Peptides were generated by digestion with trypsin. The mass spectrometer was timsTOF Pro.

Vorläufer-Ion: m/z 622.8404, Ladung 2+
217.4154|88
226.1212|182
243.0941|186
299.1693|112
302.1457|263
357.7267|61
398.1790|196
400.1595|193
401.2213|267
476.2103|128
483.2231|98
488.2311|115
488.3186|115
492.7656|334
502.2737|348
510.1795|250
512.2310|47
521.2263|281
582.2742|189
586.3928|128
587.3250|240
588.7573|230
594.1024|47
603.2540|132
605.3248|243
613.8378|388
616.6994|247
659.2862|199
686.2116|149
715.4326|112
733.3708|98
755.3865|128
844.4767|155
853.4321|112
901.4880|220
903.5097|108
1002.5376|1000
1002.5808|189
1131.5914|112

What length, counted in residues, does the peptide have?
11 residues in total.

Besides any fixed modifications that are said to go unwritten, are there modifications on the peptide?
Modifications to report: none.

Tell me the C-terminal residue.
Lysine, written K.

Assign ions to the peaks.
y5	586.3928
y6 +E	715.4326
y7 +E	844.4767
y8 +G	901.4880
y9 +T	1002.5376
y10 +E	1131.5914
b6	659.2862
y9-H2O^2	492.7656
b5-H2O	512.2310
b8-H2O	853.4321
parent-H2O^2	613.8378

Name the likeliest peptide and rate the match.
IETGEEVLLNK
ID confidence: firm

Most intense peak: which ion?
Peak at m/z 1002.5376, assigned y9: the last 9 residues (TGEEVLLNK), charge 1+.

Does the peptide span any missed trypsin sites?
Missed cleavages: none.

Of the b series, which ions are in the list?
b6.

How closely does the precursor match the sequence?
The mass error is +0.2 ppm, as the calculated m/z is 622.8403.